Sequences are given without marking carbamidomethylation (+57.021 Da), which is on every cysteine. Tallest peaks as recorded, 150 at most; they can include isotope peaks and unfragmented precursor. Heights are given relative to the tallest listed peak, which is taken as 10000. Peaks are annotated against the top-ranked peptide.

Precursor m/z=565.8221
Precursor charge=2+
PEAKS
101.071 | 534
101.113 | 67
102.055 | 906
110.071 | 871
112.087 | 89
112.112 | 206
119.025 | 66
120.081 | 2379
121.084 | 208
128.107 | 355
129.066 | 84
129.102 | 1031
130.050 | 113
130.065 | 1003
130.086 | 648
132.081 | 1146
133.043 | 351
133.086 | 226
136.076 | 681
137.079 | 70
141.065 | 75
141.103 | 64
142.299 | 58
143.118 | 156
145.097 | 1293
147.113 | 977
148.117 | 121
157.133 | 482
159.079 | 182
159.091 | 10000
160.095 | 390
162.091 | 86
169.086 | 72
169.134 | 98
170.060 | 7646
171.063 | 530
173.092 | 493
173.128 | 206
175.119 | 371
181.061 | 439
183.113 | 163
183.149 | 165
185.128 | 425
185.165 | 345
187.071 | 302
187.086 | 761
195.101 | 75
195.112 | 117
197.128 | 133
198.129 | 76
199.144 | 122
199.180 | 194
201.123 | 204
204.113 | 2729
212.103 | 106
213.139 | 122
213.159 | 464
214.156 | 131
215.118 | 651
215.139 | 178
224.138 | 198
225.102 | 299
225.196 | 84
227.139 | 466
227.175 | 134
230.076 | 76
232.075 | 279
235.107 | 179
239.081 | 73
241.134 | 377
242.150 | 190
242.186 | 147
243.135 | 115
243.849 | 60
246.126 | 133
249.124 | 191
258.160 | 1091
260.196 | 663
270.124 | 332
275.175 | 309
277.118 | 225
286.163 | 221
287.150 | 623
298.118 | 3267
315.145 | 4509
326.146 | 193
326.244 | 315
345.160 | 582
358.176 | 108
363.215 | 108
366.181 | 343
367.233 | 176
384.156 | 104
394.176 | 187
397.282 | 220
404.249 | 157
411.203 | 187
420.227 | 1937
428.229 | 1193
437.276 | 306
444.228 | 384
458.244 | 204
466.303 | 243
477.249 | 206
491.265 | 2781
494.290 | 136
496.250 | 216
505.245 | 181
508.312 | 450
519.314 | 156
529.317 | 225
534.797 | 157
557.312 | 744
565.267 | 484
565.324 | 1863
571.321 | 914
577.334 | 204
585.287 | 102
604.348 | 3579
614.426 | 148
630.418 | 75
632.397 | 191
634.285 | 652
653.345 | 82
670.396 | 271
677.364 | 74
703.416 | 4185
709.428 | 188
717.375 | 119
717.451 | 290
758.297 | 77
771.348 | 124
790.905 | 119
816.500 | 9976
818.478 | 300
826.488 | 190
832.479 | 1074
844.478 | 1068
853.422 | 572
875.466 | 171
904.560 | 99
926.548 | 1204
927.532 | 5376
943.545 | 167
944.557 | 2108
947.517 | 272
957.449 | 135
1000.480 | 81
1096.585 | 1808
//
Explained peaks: 159.091 Imm-W, 816.500 y7+, 927.532 y8-NH3+, 315.145 b2+, 703.416 y6+, 604.348 y5+, 298.118 b2-NH3+, 491.265 y4+, 944.557 y8+, 420.227 y3+, 428.229 b3+, 129.102 y1-H2O+, 147.113 y1+, 557.312 precursor-NH3++, 260.196 y2+, 130.086 y1-NH3+, 287.150 a2+, 345.160 internal-IAC, 101.071 Imm-Q, 157.133 internal-IA-CO, 213.159 internal-LV, 185.128 internal-IA, 160.095 Imm-W iso1, 444.228 internal-VIAC, 133.043 Imm-C(cam), 185.165 internal-LV-CO, 326.244 internal-LVI, 232.075 internal-AC, 397.282 internal-LVIA, 458.244 internal-IACL, 242.150 internal-QL, 411.203 b3-NH3+, 242.186 y2-H2O+, 214.156 internal-QL-CO, 148.117 y1+ iso1
Suggested sequence: WQLVIACLK
Chance of being right: 99%
PTMs: only the fixed ones | Calculated mass: 1129.6318 Da | Precursor error: -1.9 ppm | Explained intensity: 55% | Bond coverage: 8 of 8 | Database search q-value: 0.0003 | Measured neutral mass: 1129.630 Da | Stretches of unproven order: none

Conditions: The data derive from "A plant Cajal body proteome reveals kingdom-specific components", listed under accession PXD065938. Sample from Nicotiana benthamiana. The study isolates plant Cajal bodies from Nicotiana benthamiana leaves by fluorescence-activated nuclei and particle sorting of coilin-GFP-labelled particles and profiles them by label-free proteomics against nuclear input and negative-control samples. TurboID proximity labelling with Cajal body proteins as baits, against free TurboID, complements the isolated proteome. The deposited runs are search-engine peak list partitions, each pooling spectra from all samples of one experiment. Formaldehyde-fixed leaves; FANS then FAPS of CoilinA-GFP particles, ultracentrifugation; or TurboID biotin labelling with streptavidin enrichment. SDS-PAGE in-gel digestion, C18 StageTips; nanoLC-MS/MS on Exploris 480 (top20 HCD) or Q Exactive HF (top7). Sample details: material: leaf nuclear fractions and isolated Cajal bodies; extract: fluorescence-activated sorted nuclei and particles, crosslink reversed; method: label-free, Orbitrap Exploris 480, top20 HCD; pooled peak list. Proteolysis was carried out with trypsin. Fragments with a clear isotope pattern were recalculated as singly charged ions.